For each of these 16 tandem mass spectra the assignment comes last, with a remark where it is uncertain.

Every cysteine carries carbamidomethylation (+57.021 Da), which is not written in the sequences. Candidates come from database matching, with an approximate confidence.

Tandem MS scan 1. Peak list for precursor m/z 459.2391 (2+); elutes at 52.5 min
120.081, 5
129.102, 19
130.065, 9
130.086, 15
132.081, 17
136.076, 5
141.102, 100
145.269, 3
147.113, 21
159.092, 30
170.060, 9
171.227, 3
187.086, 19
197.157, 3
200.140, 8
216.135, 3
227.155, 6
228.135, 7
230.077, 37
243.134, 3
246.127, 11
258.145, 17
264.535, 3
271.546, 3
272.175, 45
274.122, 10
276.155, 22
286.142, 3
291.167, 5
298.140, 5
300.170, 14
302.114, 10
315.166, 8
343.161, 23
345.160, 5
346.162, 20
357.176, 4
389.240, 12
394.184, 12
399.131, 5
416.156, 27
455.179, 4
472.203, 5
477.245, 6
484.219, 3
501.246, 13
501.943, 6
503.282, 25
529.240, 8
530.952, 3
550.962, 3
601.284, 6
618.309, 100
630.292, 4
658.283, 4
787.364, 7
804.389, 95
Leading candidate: LWDNIEK - 98%
Fragment matches:
618.309	y5
804.389	y6
272.175	a2
230.077	internal-DN
159.092	imm. W
416.156	internal-WDN
503.282	y4
343.161	internal-DNI
276.155	y2
147.113	y1
129.102	y1-H2O
258.145	y2-H2O
130.086	y1-NH3
300.170	b2
501.246	a4
389.240	y3
394.184	y6-NH3²⁺
302.114	internal-WD
529.240	b4
200.140	internal-NI-CO
787.364	y6-NH3
228.135	internal-NI
601.284	y5-NH3
472.203	internal-DNIE
357.176	internal-NIE
243.134	internal-IE

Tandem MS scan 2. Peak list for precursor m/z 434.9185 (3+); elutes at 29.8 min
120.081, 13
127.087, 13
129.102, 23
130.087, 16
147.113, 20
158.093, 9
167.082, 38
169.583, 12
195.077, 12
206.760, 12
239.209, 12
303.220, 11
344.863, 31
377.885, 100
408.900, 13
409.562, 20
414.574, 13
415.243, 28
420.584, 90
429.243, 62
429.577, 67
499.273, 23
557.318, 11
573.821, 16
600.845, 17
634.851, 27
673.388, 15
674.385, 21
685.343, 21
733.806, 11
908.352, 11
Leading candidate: none found

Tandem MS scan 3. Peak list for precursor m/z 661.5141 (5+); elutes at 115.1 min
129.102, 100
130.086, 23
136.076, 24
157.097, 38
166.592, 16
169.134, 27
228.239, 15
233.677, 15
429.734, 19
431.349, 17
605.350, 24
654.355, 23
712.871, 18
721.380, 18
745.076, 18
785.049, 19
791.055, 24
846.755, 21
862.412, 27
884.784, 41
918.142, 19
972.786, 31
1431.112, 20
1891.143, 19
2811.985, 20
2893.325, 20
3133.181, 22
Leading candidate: no reliable match

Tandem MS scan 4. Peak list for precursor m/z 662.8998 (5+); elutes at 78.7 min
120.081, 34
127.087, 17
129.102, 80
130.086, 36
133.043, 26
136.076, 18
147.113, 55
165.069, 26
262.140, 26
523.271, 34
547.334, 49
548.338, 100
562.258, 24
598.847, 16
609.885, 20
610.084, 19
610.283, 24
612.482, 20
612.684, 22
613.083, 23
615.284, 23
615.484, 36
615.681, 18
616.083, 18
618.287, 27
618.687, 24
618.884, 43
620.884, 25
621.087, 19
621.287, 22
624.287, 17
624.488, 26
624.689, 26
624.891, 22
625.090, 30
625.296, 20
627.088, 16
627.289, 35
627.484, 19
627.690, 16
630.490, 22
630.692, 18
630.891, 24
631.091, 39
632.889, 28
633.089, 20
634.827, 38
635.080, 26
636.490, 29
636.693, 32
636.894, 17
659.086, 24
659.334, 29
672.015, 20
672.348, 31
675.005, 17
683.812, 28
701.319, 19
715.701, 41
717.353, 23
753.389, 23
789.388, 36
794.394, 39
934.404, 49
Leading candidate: unassigned

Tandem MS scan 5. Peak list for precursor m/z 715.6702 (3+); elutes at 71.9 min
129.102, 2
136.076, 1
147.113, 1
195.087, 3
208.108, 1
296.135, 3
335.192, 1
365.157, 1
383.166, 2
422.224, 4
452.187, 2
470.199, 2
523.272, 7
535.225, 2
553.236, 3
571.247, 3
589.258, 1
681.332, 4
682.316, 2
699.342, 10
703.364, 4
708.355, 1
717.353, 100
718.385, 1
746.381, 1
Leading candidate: no reliable match

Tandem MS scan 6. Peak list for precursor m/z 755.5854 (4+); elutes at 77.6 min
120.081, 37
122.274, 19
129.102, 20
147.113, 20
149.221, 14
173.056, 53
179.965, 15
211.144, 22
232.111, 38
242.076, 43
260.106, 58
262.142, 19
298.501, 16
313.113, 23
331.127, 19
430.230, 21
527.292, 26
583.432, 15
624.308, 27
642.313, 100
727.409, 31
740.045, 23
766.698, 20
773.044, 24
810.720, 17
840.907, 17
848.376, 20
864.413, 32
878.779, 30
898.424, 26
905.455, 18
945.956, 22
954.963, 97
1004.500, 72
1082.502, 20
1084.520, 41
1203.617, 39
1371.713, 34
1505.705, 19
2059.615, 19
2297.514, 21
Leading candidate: unknown

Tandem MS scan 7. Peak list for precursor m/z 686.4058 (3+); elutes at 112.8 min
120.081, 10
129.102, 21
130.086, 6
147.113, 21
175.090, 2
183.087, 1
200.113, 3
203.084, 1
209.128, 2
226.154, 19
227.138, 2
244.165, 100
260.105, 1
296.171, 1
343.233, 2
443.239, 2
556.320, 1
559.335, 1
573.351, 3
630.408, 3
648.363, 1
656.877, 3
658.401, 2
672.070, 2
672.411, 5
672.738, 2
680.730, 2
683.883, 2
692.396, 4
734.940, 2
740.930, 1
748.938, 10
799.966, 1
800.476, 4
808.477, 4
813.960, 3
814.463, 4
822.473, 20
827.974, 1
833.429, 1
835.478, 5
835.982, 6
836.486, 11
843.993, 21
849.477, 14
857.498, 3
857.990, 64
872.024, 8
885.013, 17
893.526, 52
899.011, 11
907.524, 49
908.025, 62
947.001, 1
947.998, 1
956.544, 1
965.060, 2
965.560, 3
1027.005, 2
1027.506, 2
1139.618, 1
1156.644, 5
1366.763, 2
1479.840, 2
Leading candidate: no peptide assigned

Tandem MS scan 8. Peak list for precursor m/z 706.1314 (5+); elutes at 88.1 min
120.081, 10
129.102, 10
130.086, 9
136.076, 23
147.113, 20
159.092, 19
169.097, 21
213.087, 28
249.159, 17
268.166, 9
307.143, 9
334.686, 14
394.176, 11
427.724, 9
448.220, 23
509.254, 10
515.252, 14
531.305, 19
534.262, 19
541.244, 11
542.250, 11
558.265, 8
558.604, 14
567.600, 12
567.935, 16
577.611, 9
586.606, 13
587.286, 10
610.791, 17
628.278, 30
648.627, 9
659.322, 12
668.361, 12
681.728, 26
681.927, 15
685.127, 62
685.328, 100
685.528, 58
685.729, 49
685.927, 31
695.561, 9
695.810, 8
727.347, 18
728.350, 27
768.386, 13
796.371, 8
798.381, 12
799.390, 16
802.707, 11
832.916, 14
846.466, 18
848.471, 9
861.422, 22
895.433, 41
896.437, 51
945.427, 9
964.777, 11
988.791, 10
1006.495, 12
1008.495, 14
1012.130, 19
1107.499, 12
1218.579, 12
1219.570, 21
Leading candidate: no confident match

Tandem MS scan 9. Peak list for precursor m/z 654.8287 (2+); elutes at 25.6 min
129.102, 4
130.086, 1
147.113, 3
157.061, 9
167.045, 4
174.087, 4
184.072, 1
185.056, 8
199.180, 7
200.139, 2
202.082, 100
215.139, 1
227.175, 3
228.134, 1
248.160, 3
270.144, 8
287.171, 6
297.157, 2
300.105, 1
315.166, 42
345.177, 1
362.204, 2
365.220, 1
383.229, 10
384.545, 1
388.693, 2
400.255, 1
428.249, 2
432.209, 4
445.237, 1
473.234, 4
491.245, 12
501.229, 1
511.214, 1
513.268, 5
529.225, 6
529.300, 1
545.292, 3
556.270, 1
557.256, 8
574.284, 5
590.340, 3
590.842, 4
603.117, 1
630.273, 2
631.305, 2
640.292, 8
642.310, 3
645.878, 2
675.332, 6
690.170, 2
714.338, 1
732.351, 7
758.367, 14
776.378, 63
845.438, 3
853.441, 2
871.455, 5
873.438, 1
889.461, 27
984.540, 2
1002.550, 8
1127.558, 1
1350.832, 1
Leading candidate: unknown

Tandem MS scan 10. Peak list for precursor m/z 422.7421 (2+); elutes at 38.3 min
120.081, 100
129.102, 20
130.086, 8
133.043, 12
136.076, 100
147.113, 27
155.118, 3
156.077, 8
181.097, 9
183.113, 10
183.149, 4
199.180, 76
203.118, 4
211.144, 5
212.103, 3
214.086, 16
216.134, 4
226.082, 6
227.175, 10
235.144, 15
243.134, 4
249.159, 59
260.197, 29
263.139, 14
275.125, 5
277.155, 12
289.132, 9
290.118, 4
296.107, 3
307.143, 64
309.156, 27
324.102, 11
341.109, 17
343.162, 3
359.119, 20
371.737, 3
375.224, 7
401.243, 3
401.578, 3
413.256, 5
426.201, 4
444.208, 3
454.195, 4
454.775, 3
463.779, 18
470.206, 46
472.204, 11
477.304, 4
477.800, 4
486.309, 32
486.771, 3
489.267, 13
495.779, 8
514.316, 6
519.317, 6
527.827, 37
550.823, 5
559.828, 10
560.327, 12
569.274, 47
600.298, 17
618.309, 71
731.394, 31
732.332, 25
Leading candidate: LIENDLK - 80%; LLENDIK - 10%
Fragment matches, taking the likeliest candidate:
199.180	a2
618.309	y5
731.394	y6
260.197	y2
147.113	y1
359.119	internal-END
129.102	y1-H2O
600.298	y5-H2O
341.109	internal-END-H2O
489.267	y4
472.204	internal-IEND
227.175	b2
130.086	y1-NH3
375.224	y3
343.162	internal-NDL

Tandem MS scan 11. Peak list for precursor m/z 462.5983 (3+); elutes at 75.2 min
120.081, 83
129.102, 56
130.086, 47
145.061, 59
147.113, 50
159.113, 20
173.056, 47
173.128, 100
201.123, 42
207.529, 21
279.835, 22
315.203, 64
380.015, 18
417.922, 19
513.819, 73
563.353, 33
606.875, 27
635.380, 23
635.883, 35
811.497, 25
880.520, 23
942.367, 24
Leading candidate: no confident match

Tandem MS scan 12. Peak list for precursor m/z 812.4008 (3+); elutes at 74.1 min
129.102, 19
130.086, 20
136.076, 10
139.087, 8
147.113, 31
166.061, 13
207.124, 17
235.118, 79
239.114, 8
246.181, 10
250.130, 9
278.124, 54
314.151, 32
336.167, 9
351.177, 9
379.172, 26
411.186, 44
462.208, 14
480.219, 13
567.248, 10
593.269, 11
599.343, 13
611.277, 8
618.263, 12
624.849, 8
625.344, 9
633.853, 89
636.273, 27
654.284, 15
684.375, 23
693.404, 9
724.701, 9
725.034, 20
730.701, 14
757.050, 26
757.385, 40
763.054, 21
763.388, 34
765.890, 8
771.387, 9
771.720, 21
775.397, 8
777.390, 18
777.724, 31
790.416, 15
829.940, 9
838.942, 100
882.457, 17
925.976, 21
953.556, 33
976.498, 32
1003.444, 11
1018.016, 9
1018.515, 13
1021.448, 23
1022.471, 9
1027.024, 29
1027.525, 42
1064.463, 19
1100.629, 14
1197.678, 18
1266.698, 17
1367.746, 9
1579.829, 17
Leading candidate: no reliable match

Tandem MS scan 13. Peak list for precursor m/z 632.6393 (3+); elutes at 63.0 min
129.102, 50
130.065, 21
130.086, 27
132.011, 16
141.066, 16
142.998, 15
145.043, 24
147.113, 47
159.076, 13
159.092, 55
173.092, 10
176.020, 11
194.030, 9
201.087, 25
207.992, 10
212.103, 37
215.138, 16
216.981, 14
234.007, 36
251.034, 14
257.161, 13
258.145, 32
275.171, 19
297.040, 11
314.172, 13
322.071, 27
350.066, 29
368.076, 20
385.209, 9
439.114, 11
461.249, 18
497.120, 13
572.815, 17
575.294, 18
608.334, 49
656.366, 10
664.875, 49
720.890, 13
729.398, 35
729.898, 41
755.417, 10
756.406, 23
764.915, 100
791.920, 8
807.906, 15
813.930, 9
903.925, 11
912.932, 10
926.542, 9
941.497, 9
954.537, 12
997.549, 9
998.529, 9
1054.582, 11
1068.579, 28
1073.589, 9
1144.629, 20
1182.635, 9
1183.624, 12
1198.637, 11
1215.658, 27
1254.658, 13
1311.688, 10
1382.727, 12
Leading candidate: none found

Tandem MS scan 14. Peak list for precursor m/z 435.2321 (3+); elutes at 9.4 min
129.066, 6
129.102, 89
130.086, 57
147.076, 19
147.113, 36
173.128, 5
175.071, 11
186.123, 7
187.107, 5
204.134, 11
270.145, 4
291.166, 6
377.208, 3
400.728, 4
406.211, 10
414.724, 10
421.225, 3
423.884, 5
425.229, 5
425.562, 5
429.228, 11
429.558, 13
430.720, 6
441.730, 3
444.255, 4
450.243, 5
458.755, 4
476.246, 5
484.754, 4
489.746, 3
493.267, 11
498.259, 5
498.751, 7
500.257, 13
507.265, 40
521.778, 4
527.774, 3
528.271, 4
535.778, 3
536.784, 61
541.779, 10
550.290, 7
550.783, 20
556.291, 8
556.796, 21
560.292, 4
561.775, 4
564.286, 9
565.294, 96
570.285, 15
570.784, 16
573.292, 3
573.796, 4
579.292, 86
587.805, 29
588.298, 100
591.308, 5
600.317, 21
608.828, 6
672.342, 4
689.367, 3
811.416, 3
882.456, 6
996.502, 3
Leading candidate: SSLRNNRANSGK - 99%
Fragment matches:
129.102	y1-H2O
579.292	b11²⁺
130.086	y1-NH3
507.265	b9²⁺
147.113	y1
556.796	y10-NH3²⁺
600.317	y11-NH3²⁺
550.783	b10²⁺
147.076	a2
570.784	b11-NH3²⁺
570.285	b11-H2O²⁺
429.558	prec-NH3³⁺
500.257	y9-NH3²⁺
429.228	prec-H2O³⁺
175.071	b2
204.134	y2
541.779	b10-H2O²⁺
414.724	b7²⁺
406.211	b7-NH3²⁺
498.751	b9-NH3²⁺
186.123	y2-H2O
608.828	y11²⁺
430.720	y8²⁺
291.166	y3
882.456	b8-NH3
476.246	y5
450.243	b8²⁺
498.259	b9-H2O²⁺
187.107	y2-NH3
444.255	b4
672.342	b6
270.145	b3-H2O
811.416	b7-NH3
441.730	b8-NH3²⁺
377.208	y10³⁺
996.502	b9-NH3

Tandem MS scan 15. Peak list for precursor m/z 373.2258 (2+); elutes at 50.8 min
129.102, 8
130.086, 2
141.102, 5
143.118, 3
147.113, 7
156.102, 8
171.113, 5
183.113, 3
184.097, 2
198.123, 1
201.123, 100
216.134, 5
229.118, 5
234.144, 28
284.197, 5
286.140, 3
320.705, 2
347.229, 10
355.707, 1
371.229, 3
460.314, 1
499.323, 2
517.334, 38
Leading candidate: DIGLISK - 90%
Fragment matches:
201.123	a2
517.334	y5
234.144	y2
347.229	y3
129.102	y1-H2O
147.113	y1
216.134	y2-H2O
229.118	b2
284.197	internal-IGL
171.113	internal-IG
143.118	internal-IG-CO
286.140	b3
371.229	internal-GLIS
130.086	y1-NH3
499.323	y5-H2O
460.314	y4

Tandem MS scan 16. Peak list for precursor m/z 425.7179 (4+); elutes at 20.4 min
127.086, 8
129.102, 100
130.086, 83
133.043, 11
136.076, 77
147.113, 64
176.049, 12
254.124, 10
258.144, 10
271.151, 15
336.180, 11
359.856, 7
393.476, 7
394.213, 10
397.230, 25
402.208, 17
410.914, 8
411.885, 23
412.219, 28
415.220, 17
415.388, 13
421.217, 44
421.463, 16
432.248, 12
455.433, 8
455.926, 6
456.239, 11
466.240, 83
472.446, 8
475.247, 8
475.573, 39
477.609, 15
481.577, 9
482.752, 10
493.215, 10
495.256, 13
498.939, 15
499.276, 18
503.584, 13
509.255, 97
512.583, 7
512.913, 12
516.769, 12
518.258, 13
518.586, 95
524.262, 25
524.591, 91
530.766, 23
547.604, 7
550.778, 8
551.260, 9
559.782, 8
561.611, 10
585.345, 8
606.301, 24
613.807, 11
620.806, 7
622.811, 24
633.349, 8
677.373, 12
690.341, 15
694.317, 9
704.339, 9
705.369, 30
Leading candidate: RASSYERRAPSYEK - 60%
Fragment matches:
129.102	y1-H2O
518.586	b13³⁺
130.086	y1-NH3
136.076	imm. Y
147.113	y1
421.217	b11³⁺
475.573	b12³⁺
622.811	b11-NH3²⁺
530.766	b9-NH3²⁺
402.208	b4
421.463	prec-NH3⁴⁺
336.180	b8³⁺
258.144	y2-H2O
694.317	b6
704.339	b12-NH3²⁺
559.782	y9-NH3²⁺
359.856	b9³⁺

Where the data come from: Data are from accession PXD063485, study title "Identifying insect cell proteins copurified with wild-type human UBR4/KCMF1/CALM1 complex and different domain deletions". The sample material stems from Trichoplusia ni. Sample conditions: strain: High Five cells; material: purified recombinant human UBR4/KCMF1/CALM1 complex with copurified insect proteins; extract: HisTrap affinity and size-exclusion purification. The proteins underwent trypsin digestion. Peptides were fragmented with HCD and the spectra were recorded on Orbitrap Exploris 480.